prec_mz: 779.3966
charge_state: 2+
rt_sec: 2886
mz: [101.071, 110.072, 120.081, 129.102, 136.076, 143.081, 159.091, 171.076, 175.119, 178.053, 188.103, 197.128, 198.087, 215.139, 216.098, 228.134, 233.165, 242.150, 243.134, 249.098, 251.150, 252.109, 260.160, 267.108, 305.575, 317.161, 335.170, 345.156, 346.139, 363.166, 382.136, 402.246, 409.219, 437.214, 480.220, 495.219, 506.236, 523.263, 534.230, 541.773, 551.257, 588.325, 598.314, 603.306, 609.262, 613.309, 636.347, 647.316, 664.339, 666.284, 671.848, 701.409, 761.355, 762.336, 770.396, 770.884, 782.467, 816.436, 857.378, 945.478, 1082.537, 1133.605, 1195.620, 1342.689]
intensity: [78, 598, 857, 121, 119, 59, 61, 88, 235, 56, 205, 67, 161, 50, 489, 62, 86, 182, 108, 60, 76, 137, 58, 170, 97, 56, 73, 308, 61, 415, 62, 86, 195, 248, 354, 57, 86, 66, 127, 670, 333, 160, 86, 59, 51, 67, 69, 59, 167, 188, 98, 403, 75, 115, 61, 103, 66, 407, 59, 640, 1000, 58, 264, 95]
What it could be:
- NTFIHEDIWNIR (99%)
Modifications: none
Monoisotopic mass: 1556.7736 Da
Precursor error: +3.3 ppm
Peptide ends: one end was not made by the enzyme
Peak annotations: 175.12 -> y1+; 402.25 -> y3+; 588.33 -> y4+; 701.41 -> y5+; 816.44 -> y6+; 945.48 -> y7+; 1082.54 -> y8+; 541.77 -> y8++; 1195.62 -> y9+; 598.31 -> y9++; 1342.69 -> y10+; 671.85 -> y10++; 216.10 -> b2+; 363.17 -> b3+; 613.31 -> b5+; 857.38 -> b7+; 198.09 -> b2-H2O+; 345.16 -> b3-H2O+; 346.14 -> b3-NH3+; 188.10 -> a2+; 335.17 -> a3+; 770.40 -> p-H2O++; 770.88 -> p-NH3++; 228.13 -> internal-NI; 249.10 -> internal-HE-H2O; 251.15 -> internal-IH; 267.11 -> internal-HE; 382.14 -> internal-HED; 495.22 -> internal-IHED; 110.07 -> immonium H; 120.08 -> immonium F; 159.09 -> immonium W

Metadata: Taxon: Mus musculus. Recorded for this sample: treatment: pulsed SILAC heavy lysine diet. Cleavage enzyme: trypsin. Ions fragmented via HCD.